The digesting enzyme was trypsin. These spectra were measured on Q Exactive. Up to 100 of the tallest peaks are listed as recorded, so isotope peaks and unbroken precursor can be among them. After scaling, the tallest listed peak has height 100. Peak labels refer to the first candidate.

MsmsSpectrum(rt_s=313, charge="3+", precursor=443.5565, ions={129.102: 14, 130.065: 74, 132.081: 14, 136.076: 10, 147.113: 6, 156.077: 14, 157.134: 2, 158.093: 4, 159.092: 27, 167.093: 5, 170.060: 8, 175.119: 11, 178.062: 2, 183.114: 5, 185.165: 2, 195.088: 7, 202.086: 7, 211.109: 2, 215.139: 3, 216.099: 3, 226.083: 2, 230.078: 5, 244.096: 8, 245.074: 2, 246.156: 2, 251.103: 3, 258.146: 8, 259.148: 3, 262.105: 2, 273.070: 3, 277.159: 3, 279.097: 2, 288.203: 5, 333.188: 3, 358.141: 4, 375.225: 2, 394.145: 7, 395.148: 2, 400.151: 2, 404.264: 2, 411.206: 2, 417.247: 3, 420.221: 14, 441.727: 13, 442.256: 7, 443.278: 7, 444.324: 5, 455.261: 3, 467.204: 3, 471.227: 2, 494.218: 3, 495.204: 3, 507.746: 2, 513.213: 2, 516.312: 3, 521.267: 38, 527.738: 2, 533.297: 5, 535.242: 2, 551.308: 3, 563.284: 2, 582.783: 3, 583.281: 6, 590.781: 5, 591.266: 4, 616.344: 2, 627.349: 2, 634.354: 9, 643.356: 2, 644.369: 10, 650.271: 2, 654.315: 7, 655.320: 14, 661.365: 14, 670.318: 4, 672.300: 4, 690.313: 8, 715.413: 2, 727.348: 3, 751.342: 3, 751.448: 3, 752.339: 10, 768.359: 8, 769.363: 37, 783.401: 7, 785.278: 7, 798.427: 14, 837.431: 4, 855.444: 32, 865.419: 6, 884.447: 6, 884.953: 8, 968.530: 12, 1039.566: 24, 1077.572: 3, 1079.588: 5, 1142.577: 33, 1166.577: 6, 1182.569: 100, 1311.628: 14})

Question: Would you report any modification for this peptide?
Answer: The answer is no.

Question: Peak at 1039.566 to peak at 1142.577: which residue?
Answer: Spacing 103.011 -> cysteine (C), residue mass 103.009.

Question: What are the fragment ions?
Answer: 147.11 is y1 +K, 404.26 is y3 +RT, 661.37 is y5 +QE, 798.43 is y6 +H, 855.44 is y7 +G, 968.53 is y8 +I, 1039.57 is y9 +A, 1142.58 is y10 +C, 129.10 is y1-H2O, 643.36 is y5-H2O, 837.43 is y7-H2O, 563.28 is y10-NH3²⁺, 582.78 is b10-H2O²⁺, 262.11 is a2, 159.09 is imm(W)

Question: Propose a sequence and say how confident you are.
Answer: WCAIGHQERTK
Estimated confidence: 0.99

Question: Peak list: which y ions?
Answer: y1, y3, y5, y6, y7, y8, y9 and y10.

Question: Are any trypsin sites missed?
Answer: No cut occurred after R9, so the count is 1.

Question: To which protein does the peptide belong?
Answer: Serotransferrin (TF, Q29443, Bos taurus), residues 366 to 376.

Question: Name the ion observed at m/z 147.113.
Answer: Ion y1 is the peak at m/z 147.113: the last residue (K), charge 1+.